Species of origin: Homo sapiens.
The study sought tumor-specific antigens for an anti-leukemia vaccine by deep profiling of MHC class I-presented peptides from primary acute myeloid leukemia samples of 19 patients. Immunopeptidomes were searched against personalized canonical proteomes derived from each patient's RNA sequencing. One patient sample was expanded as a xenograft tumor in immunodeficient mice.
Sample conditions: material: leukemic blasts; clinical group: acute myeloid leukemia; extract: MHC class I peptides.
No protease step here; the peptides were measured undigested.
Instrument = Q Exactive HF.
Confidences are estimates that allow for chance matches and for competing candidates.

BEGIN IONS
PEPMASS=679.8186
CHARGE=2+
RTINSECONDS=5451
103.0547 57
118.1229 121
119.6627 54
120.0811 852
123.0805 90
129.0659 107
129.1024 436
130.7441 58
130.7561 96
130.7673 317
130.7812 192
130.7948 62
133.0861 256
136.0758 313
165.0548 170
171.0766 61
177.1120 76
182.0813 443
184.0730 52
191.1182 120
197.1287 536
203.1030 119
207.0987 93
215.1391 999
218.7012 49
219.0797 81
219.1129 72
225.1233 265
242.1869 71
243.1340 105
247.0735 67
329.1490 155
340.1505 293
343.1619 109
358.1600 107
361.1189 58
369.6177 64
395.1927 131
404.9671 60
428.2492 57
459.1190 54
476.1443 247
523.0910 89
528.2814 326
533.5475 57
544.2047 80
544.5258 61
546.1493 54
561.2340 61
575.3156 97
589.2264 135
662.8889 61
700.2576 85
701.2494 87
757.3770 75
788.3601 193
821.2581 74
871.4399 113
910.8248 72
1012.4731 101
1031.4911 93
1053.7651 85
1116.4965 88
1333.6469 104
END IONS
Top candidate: EIDMNDIKAFY
Conf.: 0.99
Chemical formula: C61H91N13O20S
Monoisotopic mass: 1357.6224 Da
Error: +0.2 ppm
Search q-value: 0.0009
From protein: Annexin A1 (ANXA1, P04083)
Position in protein: 305-315
Protein's organism: Homo sapiens
Observed mass: 1357.623 Da
Peak annotations:
m/z 120.08: imm(F)
m/z 136.08: imm(Y)
m/z 182.08: y1+
m/z 191.12: AF-CO internal
m/z 215.14: a2+
m/z 219.08: DM-CO internal
m/z 219.11: AF internal
m/z 225.12: b2-H2O+
m/z 242.19: IK internal
m/z 243.13: b2+
m/z 247.07: DM internal
m/z 329.15: y2+
m/z 340.15: b3-H2O+
m/z 343.16: NDI internal
m/z 358.16: b3+
m/z 361.12: DMN internal
m/z 428.25: DIKA internal
m/z 476.14: DMND internal
m/z 528.28: y4+
m/z 700.26: b6-H2O+
m/z 701.25: b6-NH3+
m/z 1012.47: b9-H2O+
m/z 1116.50: y9+